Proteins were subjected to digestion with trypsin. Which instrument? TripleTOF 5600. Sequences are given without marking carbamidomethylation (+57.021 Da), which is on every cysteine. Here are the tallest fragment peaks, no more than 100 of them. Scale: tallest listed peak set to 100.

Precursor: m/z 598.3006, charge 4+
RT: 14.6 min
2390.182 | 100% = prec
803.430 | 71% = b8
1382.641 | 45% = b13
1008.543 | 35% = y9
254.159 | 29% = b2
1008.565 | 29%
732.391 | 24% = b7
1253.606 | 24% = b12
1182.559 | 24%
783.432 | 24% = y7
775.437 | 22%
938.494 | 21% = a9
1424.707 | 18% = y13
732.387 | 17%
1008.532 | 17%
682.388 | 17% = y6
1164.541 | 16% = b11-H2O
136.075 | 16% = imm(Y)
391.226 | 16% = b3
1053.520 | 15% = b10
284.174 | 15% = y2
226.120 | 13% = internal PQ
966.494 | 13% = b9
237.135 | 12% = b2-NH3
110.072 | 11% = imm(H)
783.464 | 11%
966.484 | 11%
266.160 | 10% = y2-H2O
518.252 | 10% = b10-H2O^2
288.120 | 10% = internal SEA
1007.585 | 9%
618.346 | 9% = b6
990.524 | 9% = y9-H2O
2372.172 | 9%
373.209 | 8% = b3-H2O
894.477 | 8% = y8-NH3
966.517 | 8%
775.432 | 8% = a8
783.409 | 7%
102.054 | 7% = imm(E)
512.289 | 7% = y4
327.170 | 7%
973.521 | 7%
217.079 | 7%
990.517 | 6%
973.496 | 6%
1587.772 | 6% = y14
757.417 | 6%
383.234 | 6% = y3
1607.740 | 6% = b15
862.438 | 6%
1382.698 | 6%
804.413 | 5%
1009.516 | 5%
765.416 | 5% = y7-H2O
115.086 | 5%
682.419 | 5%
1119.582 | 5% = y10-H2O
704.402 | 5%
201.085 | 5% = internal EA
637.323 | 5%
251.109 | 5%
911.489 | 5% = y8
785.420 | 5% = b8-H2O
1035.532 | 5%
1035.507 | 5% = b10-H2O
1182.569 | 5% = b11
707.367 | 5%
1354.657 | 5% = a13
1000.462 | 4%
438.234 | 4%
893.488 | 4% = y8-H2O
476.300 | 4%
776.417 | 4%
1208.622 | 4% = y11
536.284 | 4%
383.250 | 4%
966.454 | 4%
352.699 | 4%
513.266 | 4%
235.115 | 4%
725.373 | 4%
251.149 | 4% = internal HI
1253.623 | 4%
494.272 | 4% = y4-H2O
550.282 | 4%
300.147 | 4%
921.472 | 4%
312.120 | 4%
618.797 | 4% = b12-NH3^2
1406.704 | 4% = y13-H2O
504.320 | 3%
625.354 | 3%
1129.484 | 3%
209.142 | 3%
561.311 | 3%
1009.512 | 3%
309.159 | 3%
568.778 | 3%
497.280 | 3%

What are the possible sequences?
RPHIGGNAYSEAEPQTGIEVHK (confident)

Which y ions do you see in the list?
y2, y3, y4, y6, y7, y8, y9, y11, y13 and y14.

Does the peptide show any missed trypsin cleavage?
Zero.

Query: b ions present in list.
b2, b3, b6, b7, b8, b9, b10, b11, b12, b13 and b15.